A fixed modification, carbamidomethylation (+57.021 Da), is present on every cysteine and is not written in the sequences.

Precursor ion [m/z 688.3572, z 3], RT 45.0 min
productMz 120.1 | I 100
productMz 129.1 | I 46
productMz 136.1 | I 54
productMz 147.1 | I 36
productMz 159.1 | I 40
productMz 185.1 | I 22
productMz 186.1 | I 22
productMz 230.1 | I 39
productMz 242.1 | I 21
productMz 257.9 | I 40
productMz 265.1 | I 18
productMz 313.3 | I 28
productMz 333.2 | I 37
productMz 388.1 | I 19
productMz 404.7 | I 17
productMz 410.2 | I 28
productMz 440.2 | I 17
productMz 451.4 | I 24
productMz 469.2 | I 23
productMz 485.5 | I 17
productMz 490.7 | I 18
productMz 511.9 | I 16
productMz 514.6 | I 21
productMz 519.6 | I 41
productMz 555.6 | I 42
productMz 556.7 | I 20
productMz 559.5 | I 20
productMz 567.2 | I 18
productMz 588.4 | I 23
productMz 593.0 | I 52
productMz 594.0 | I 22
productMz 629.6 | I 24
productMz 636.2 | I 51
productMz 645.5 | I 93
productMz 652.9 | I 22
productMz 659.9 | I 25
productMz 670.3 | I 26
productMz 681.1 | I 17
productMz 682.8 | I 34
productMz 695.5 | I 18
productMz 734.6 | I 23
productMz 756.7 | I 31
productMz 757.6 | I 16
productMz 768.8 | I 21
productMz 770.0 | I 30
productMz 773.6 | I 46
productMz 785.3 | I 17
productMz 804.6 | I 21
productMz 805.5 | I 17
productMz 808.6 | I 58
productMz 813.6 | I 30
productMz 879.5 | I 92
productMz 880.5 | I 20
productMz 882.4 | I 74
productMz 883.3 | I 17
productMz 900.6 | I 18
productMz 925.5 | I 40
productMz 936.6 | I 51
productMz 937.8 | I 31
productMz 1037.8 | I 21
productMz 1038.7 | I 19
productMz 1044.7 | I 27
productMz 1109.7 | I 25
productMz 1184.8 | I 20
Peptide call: SAAAHGAELAFTYQGEALKK 99%
Mods: none
Monoisotopic mass: 2062.0484 Da
Protein match: Enoyl-[acyl-carrier-protein] reductase [NADH] (Mchl_4661, B7KQ42)
Residues: 33-52
Species: Methylorubrum extorquens
Fragment matches:
147.1 y1
588.4 y5
645.5 y6
773.6 y7
936.6 y8
1037.8 y9
519.6 y9++
1184.8 y10
593.0 y10++
785.3 y14++
813.6 y15++
882.4 y16++
636.2 y18+++
159.1 b2
230.1 b3
695.5 b8
808.6 b9
404.7 b9++
879.5 b10
440.2 b10++
129.1 y1-H2O
804.6 y15-H2O++
1109.7 b12-H2O
555.6 b12-H2O++
682.8 precursor-H2O+++
120.1 imm. F
136.1 imm. Y
880.5 b10 M+1
937.8 y8 M+1

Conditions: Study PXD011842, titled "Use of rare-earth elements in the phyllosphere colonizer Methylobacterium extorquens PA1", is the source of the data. Species: Methylorubrum extorquens PA1. Peptides were generated by digestion with trypsin. MS2 spectra: HCD, acquired on Orbitrap Fusion. Fragment masses are of low resolution, good to about 0.5 m/z.